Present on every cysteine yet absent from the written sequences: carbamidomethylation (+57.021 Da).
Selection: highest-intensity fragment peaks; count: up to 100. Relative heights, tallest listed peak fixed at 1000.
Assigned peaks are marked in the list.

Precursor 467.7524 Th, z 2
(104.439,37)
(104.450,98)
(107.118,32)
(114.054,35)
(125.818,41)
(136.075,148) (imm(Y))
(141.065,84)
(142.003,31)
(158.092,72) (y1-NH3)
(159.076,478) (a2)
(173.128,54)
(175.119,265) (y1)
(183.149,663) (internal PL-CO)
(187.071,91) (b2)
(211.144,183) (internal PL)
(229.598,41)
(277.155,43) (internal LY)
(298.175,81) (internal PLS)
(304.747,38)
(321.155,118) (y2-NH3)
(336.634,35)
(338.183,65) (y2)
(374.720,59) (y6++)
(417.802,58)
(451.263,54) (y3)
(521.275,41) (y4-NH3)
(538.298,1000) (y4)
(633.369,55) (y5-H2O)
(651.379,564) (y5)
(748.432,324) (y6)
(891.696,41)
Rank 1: DAPLSLYR (high)
Modified residues: none | Elemental formula: C42H67N11O13 | Precursor mass error: -1.9 ppm | Matched intensity: 87% | Taxon: Bordetella bronchiseptica | Precursor neutral mass: 933.490 Da | Order not fixed by the main ion series: D1-A2

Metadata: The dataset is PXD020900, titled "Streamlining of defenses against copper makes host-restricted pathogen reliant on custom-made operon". This sample is of Bordetella bronchiseptica origin. Conditions of this sample: material: cells; medium: Stainer-Scholte medium. Proteolytic enzyme: trypsin. Analysis was carried out on Q Exactive.